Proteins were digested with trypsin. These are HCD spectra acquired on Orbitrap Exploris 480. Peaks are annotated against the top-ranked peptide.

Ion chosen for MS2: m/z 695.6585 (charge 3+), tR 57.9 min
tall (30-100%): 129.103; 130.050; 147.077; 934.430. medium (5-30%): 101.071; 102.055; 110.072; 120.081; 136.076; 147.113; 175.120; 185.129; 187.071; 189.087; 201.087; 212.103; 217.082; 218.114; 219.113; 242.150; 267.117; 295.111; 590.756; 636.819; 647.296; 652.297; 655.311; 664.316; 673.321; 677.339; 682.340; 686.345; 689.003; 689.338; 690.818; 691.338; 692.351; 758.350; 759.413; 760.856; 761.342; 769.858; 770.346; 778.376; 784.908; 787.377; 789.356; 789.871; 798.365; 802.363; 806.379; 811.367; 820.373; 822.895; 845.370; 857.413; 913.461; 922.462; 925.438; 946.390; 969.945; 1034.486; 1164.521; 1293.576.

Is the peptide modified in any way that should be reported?
The answer is no.

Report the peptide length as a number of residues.
The peptide is 19 residues long.

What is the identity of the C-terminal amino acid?
Glutamine, i.e. Q.

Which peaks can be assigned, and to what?
147.077 (y1), 130.050 (y1-NH3), 934.430 (b17++), 811.367 (b15-H2O++), 218.114 (y2), 267.117 (a2), 136.076 (immonium Y), 101.071 (immonium Q), 820.373 (b15++), 110.072 (immonium H), 769.858 (b14++), 590.756 (b10++), 201.087 (y2-NH3), 946.390 (b8), 761.342 (b14-NH3++), 647.296 (b11++), 690.818 (b12++), 187.071 (internal DA), 295.111 (b2), 969.945 (b18++), 1293.576 (b11), 212.103 (internal PN)

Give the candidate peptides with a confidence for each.
YMPNHAMTPHISGTTIDAQ (confidence 0.99)

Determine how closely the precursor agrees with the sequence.
m/z (calc) = 695.6558; error = +3.9 ppm.

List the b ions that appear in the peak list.
b2, b8, b10, b11, b12, b14, b15, b17 and b18.